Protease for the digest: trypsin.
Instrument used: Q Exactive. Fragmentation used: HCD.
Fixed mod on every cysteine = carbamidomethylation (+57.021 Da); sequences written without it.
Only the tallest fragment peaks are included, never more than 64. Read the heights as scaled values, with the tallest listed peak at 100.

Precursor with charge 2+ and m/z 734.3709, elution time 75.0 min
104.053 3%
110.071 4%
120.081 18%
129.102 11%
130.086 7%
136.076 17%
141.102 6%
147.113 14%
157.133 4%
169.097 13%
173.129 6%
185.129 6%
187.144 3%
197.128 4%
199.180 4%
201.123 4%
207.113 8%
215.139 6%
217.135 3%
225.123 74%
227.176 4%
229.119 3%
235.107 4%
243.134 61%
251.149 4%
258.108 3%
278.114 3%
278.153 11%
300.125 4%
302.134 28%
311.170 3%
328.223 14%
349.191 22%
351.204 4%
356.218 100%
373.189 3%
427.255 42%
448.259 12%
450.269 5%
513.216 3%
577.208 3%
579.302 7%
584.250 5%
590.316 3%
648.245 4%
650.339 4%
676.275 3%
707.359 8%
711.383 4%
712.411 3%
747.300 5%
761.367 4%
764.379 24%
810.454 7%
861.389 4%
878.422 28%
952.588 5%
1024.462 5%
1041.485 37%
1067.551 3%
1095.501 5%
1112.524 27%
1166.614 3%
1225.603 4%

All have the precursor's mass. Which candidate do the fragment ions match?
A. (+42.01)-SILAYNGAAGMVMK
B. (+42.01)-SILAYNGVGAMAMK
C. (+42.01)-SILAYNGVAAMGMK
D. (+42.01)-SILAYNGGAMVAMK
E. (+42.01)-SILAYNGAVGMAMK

D
Count the b and y ions that match: 12 for A, 13 for B, 12 for C, 16 for D and 13 for E.

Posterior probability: 99%
Peak labels: 104.053 M immonium; 129.102 y1-H2O; 130.086 y1-NH3; 136.076 Y immonium; 147.113 y1; 157.133 internal LA-CO; 185.129 internal LA; 199.180 internal IL-CO; 207.113 internal AY-CO; 215.139 a2; 225.123 b2-H2O; 227.176 internal IL; 235.107 internal AY; 243.134 b2; 278.114 internal YN; 278.153 y2; 328.223 a3; 349.191 y3; 356.218 b3; 373.189 internal AMVA; 427.255 b4; 448.259 y4; 579.302 y5; 590.316 b5; 650.339 y6; 707.359 y7; 764.379 y8; 861.389 y9-NH3; 878.422 y9; 1024.462 y10-NH3; 1041.485 y10; 1095.501 y11-NH3; 1112.524 y11; 1225.603 y12